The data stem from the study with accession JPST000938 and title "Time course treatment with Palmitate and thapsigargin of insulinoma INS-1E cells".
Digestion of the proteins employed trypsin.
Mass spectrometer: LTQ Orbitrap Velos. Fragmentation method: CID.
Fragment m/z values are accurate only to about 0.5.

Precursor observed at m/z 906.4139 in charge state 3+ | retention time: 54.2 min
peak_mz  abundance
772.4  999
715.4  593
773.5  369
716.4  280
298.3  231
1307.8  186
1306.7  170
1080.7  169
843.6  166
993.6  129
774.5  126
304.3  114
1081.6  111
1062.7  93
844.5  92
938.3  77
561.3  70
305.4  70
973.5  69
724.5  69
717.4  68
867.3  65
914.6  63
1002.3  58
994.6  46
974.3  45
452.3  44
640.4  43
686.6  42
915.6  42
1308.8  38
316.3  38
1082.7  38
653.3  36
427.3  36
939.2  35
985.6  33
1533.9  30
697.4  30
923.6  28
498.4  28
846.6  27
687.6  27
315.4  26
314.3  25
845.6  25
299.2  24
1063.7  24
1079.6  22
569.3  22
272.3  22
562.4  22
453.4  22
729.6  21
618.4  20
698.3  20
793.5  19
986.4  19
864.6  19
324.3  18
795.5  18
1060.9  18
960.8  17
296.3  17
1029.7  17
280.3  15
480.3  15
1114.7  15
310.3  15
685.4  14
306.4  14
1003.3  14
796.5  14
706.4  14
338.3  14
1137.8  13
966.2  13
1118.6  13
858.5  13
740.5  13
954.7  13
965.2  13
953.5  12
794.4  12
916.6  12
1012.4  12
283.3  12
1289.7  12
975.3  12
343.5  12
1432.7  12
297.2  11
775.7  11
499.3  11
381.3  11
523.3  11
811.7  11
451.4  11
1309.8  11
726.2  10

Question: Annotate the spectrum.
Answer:
304.3 → y2 +ER
561.3 → y4 +PC[Carbamidomethyl]
618.4 → y5 +G
715.4 → y6 +P
772.4 → y7 +G
843.6 → y8 +A
914.6 → y9 +A
985.6 → y10 +A
452.3 → b1 +[iTRAQ8plex]-F
686.6 → b3 +SF
846.6 → b4 +C[Carbamidomethyl]
993.6 → b5 +F
1080.7 → b6 +S
1306.7 → b8 +PE
938.3 → b14++
973.5 → b15++ +A
1002.3 → b16++ +G
1062.7 → b6-H2O
562.4 → y4 iso1
716.4 → y6 iso1
773.5 → y7 iso1
844.5 → y8 iso1
915.6 → y9 iso1
994.6 → b5 iso1
1063.7 → b6-H2O iso1
1081.6 → b6 iso1

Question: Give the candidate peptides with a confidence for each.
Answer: [iTRAQ8plex]-FSFC[Carbamidomethyl]FSPEPEAEAAAGPGPC[Carbamidomethyl]ER [99%]

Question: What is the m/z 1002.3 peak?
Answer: The signal at m/z 1002.3 is annotated b16++: the first 16 residues (FSFCFSPEPEAEAAAG), charge 2+.

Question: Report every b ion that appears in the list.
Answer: b1, b3, b4, b5, b6, b8, b14, b15 and b16.